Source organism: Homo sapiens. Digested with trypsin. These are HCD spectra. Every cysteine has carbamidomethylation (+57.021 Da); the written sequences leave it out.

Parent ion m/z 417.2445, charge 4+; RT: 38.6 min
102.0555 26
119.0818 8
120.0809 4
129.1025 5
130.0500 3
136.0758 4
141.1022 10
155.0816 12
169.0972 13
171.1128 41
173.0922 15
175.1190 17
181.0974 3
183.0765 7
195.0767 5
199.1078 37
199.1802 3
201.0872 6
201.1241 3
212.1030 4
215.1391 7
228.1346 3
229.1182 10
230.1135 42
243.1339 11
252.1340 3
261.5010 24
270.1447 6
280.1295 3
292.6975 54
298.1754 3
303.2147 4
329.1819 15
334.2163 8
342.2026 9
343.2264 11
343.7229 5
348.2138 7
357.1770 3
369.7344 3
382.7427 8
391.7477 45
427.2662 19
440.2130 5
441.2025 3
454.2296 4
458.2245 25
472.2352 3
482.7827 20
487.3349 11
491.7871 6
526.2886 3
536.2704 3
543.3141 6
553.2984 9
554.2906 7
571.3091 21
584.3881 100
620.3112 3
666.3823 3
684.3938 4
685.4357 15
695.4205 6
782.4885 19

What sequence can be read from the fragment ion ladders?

The neutral mass calculated from the precursor m/z 417.2445 and charge 4+ is 1664.949 Da.

Starting from water plus a proton (19.018), the y series reads from the C-terminus:
y1 175.1190: +156.1012 = R
y2 303.2147: +128.0957 = K
y4 487.3349: +184.1202 = a gap, perhaps A + L/I
y5 584.3881: +97.0532 = P
y6 685.4357: +101.0476 = T
y7 782.4885: +97.0528 = P
Intact peptide (MH+) less the final y ion: 883.47 = residues not identified by this step

Here is the b series, read from the N-terminus and starting from a proton (1.007):
b2 230.1135: +229.1062 = a gap, perhaps Q + T
b3 329.1819: +99.0684 = V
b4 458.2245: +129.0426 = E
b5 571.3091: +113.0846 = L/I
b6 684.3938: +113.0847 = L/I

Across the two ladders, b 684.3938 to the complement of y 782.4885: 200.08 = a gap, perhaps A + E

Reading, N- to C-terminus: {229.1062}VELL{200.08}PTP{184.1202}KR (unresolved stretches are given as masses). Mass does not tell L from I, so L stands for either.

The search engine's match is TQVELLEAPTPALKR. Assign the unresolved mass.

TQ accounts for the 229.1062 gap (calc. 229.106).
EA accounts for the 200.08 gap (calc. 200.080).
AL accounts for the 184.1202 gap (calc. 184.121).
The peptide's calculated mass is 1664.946 Da.

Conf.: very high
Peaks accounted for:
102.06  E immonium
141.10  int AP-28
169.10  int AP
171.11  int PT-28
173.09  int EA-28
175.12  y1
181.10  int PT-18
183.08  int EA-18
199.11  int PT
201.09  int EA
201.12  int VE-28
212.10  b2-18
215.14  int EL-28
228.13  int QV
229.12  int VE
230.11  b2
243.13  int EL
252.13  int APT-18
261.50  y7^3
270.14  int APT
292.70  y5^2
303.21  y2
329.18  b3
334.22  y6-18^2
342.20  int VEL
357.18  int QVE
382.74  y7-18^2
391.75  y7^2
427.27  y8^2
440.21  b4-18
441.20  b4-17
458.22  b4
482.78  y9-18^2
487.33  y4
491.79  y9^2
543.31  a5
553.30  b5-18
571.31  b5
584.39  y5
666.38  b6-18
684.39  b6
685.44  y6
782.49  y7